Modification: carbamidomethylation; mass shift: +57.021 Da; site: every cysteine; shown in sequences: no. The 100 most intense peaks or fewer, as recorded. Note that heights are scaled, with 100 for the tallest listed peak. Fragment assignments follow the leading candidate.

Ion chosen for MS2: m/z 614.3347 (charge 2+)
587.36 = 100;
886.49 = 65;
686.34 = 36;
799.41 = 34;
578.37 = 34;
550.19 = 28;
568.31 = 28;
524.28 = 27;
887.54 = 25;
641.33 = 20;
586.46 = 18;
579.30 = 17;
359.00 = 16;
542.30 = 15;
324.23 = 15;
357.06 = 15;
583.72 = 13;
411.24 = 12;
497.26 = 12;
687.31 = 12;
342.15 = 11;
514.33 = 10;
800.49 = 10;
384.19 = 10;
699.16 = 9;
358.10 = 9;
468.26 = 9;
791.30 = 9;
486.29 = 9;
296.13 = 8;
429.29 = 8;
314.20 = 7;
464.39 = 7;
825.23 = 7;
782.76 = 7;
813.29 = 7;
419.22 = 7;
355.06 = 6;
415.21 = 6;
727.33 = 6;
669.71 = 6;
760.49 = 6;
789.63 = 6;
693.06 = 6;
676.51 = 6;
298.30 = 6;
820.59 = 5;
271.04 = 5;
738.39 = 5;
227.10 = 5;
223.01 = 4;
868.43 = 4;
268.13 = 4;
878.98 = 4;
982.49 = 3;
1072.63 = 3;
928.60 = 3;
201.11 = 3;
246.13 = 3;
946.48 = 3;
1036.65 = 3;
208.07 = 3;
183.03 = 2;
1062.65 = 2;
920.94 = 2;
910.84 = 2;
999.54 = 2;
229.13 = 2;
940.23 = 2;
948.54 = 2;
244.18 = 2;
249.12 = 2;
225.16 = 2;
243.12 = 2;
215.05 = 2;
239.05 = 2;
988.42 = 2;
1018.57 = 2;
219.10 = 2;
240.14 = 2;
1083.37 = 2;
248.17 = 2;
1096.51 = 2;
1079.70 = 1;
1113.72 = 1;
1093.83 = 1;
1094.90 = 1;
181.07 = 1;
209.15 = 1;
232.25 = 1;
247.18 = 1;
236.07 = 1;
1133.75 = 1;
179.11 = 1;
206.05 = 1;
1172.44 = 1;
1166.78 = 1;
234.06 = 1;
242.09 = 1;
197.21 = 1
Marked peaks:
y2 +VK	246.13
y5 +PED	587.36
y6 +V	686.34
y7 +L	799.41
y8 +S	886.49
y9 +W	1072.63
b2 +(ac)-LW	342.15
b3 +S	429.29
b4 +L	542.30
b5 +V	641.33
b6 +P	738.39
b8 +ED	982.49
y2-NH3	229.13
y8-H2O	868.43
b2-H2O	324.23
b3-H2O	411.24
b4-H2O	524.28
a2	314.20
a4	514.33
y6 13C	687.31
y7 13C	800.49
y8 13C	887.54
Match: (ac)-LWSLVPEDVK - fairly confident, 85%
Modifications: acetylation on the N-terminus; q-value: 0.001; Observed mass: 1226.655 Da

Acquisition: The specimen is from Arabidopsis thaliana. Digestion protease: trypsin. Note that the instrument was LTQ Orbitrap Velos. Fragments were measured at unit resolution, so match them within 0.5 m/z.